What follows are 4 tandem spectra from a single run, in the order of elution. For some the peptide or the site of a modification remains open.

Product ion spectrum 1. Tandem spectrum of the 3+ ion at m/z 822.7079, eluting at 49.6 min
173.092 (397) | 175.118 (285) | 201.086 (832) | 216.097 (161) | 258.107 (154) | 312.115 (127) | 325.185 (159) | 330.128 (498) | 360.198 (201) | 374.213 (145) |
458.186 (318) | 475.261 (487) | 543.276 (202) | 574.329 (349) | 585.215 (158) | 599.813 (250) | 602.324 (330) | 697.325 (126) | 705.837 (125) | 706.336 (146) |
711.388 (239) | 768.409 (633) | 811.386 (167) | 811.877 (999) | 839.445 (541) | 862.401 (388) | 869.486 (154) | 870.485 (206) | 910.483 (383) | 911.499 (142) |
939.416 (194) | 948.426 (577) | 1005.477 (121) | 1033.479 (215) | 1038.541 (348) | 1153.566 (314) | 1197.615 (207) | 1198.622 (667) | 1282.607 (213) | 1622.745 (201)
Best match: AEEAGIGDTPN[Deamidated]QEDQAAGHVTQAR - probable / AEEAGIGDTPNQ[Deamidated]EDQAAGHVTQAR - outside chance
Same sequence; the site is what is uncertain.
Theoretical neutral mass: 2465.1055 Da
Labelled peaks (top candidate):
- a2, 173.092
- y1, 175.118
- b2, 201.086
- int. QE, 258.107
- b3-H2O, 312.115
- b3, 330.128
- y3, 374.213
- b5, 458.186
- y4, 475.261
- y5, 574.329
- int. PN[Deamidated]QED, 585.215
- y13-NH3^2, 697.325
- y13^2, 705.837
- y13^2+i, 706.336
- y6, 711.388
- y7, 768.409
- y15^2, 811.877
- y8, 839.445
- y16^2, 862.401
- y9, 910.483
- y18-H2O^2, 939.416
- y18^2, 948.426
- y20^2, 1033.479
- y10, 1038.541
- y11, 1153.566
- y12, 1282.607
- y15, 1622.745

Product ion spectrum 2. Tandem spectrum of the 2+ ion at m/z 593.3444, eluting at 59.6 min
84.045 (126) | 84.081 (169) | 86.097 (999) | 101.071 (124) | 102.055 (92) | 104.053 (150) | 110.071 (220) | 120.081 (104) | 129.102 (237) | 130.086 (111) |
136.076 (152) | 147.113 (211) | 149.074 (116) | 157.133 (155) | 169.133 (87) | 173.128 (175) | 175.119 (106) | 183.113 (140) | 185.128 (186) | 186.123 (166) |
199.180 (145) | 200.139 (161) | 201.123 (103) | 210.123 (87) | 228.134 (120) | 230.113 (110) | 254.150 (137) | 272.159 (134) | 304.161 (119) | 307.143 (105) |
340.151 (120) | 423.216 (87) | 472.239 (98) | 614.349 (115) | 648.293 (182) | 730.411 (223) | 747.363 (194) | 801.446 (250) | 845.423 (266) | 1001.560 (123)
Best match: IASLAGQAEVVK - probable
Theoretical neutral mass: 1184.6765 Da
Labelled peaks:
- imm. E-H2O, 84.045
- imm. K-NH3, 84.081
- imm. L/I, 86.097
- imm. Q, 101.071
- imm. E, 102.055
- y1-H2O, 129.102
- y1-NH3, 130.086
- y1, 147.113
- a2, 157.133
- b2, 185.128
- b3-H2O, 254.150
- b3, 272.159
- y7, 730.411
- y8, 801.446
- y10, 1001.560

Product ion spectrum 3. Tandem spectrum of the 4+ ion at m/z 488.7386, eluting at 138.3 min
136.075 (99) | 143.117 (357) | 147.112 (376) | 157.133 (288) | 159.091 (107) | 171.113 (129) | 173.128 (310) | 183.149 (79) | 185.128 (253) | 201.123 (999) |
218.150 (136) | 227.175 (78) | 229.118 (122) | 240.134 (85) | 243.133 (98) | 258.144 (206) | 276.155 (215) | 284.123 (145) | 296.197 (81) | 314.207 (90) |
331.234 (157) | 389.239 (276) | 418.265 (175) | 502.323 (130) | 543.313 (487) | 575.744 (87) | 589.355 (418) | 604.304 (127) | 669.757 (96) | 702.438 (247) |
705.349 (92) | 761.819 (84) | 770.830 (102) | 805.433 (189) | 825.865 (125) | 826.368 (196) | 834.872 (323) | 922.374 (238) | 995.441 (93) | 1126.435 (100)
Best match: IAVGSDSDLVIWDPDALK with a calcium ion in place of two protons (+37.947 Da) (unlocalised) - uncertain
Labelled peaks:
- y1, 147.112
- a2, 157.133
- imm. W, 159.091
- b2, 185.128
- int. PDA, 284.123
- y3-NH3, 314.207
- y3, 331.234
- y5, 543.313
- y15-H2O^2, 825.865
- y15-NH3^2, 826.368
- y15^2, 834.872
- b10, 995.441

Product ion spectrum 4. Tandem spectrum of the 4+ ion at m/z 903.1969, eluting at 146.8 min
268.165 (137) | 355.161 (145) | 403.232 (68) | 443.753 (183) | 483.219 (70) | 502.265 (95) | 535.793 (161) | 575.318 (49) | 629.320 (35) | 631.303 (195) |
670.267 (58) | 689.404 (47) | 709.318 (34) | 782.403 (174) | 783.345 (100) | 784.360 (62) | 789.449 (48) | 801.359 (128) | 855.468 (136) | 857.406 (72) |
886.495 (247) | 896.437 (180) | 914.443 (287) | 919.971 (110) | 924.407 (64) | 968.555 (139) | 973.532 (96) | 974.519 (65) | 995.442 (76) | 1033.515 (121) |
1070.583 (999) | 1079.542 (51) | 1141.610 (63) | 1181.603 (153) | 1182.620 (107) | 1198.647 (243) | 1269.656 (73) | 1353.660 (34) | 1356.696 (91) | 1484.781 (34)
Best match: EGSLGDELLPLGYAEPEPQEGASAGAPSPTLELASR isolated at M+1 - probable
Theoretical neutral mass: 3607.7530 Da | Organism: Mus musculus
Labelled peaks:
- int. PLG, 268.165
- int. EPQ, 355.161
- y8^2, 443.753
- int. PQEGA, 483.219
- int. PLGYA, 502.265
- y10^2, 535.793
- y5, 575.318
- int. PLGYAE, 631.303
- b7-H2O, 670.267
- b8-H2O, 783.345
- y7, 789.449
- b8, 801.359
- y8, 886.495
- b9-H2O, 896.437
- b9, 914.443
- y19^2, 919.971
- y9, 973.532
- y10, 1070.583
- y11, 1141.610
- b12, 1181.603
- y12, 1198.647
- y13, 1269.656
- y14, 1356.696
- y16, 1484.781

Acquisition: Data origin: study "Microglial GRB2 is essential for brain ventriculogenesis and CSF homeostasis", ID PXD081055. Sample source (organism): Mus musculus. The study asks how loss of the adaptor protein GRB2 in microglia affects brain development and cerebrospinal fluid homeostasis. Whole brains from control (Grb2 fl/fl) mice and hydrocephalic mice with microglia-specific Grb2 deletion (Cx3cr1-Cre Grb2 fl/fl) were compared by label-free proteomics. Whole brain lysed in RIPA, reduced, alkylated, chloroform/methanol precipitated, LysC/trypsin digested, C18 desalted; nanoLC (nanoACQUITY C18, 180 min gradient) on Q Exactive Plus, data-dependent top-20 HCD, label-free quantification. Sample details: material: whole brain; genotype: wild type (Grb2 fl/fl control). Proteins were digested with trypsin. Fragmentation: HCD; instrument: Q Exactive Plus.